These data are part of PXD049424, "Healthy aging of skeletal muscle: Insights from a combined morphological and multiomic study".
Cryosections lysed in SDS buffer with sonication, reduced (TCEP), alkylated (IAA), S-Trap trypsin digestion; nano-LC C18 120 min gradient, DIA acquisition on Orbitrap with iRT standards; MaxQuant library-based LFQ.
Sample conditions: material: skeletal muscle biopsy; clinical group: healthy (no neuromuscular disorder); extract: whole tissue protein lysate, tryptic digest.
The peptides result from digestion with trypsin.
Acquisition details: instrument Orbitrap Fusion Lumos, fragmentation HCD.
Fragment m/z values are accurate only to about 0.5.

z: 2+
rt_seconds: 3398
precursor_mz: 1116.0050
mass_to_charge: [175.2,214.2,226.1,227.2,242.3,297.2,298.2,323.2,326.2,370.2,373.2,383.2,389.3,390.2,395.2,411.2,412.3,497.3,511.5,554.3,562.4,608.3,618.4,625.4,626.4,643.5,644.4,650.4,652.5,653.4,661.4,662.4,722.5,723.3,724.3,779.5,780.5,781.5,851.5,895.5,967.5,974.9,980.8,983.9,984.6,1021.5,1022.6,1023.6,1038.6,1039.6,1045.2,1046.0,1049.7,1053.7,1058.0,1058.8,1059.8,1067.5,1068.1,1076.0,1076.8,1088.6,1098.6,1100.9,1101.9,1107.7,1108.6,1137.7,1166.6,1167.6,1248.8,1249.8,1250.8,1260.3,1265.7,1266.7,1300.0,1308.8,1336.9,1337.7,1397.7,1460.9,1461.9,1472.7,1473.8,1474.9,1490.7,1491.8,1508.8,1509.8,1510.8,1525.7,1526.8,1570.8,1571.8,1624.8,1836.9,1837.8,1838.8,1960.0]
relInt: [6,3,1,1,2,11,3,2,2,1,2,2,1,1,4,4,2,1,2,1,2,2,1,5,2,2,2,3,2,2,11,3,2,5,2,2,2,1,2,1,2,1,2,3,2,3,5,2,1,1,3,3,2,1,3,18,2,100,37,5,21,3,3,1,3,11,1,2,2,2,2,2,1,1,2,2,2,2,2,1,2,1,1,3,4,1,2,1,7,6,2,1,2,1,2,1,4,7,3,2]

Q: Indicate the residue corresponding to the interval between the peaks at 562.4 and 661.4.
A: Observed difference: 99.0. Matching residue: valine (V). Residue mass: 99.1.

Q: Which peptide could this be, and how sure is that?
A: RGT(ph)GGVDTAAVGSVFDVSNADR [0.98]

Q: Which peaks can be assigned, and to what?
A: 175.2 y1, 214.2 b2, 297.2 b3-H3PO4, 395.2 b3, 411.2 b5-H3PO4, 562.4 y5, 625.4 b7-H3PO4, 626.4 b7-H3PO4 M+1, 661.4 y6, 662.4 y6 M+1, 723.3 b7, 724.3 b7 M+1, 967.5 b11-H3PO4, 1022.6 y9, 1023.6 y9 M+1, 1067.5 prec-H3PO4^2+, 1166.6 y11, 1167.6 y11 M+1, 1308.8 b14, 1472.7 b16-H3PO4, 1490.7 y15-H2O, 1508.8 y15, 1509.8 y15 M+1, 1570.8 b16, 1571.8 b17-H3PO4, 1836.9 y19